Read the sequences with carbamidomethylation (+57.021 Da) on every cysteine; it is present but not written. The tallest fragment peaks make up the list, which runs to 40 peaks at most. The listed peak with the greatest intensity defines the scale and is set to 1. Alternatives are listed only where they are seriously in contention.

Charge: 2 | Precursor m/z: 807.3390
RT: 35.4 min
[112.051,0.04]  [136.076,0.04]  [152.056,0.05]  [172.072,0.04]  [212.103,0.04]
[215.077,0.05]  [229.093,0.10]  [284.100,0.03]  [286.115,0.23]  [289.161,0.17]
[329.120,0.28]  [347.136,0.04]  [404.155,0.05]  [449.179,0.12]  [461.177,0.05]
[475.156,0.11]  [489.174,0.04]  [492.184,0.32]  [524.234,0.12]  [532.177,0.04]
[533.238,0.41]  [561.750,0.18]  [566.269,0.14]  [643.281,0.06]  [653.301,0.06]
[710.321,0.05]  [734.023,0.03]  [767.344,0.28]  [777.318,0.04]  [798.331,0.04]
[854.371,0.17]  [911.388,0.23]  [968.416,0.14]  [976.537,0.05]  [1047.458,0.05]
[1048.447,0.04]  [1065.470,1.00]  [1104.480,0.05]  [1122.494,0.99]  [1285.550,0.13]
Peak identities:
y13 1065.47
y14 1122.49
y13++ 533.24
b5 492.18
b4 329.12
y9 767.34
y11 911.39
y14++ 561.75
y3 289.16
y10 854.37
y12 968.42
y6 566.27
y15 1285.55
y13-H2O++ 524.23
b5-NH3 475.16
int(GGN) 229.09
y7 653.30
y15++ 643.28
y8 710.32
b3 215.08
y14-H2O 1104.48
y13-H2O 1047.46
int(GN) 172.07
b6-NH3 532.18
immonium Y 136.08
int(GPG) 212.10
y13-NH3 1048.45
prec-H2O++ 798.33
Top hit: (carb)-GGGNYGPGGSGGSGGYGGR
Assignment confidence: 0.99
Modifications: carbamylation on the N-terminus; Intensity explained: 87%; Protein match: Heterogeneous nuclear ribonucleoproteins A2/B1 (HNRNPA2B1, P22626); Residues: 332-350; Protein's organism: Homo sapiens; Neutral mass: 1612.663 Da; Residues the ladder does not order: G1-G3, G14-Y16, G17-R19

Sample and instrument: Sample species: Homo sapiens. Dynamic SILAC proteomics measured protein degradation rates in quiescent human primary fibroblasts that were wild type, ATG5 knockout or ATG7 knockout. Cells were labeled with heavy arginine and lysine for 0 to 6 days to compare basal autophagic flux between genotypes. Sample conditions: strain: HCA2-hTert; material: primary fibroblasts; genotype: wild type; treatment: heavy SILAC labeling (13C6 Arg, 13C6 Lys); time: 4 days of labeling; medium: SILAC MEM with 15% dialyzed FBS; setting: confluent quiescent culture; fraction: 4. Spectra were acquired by HCD fragmentation.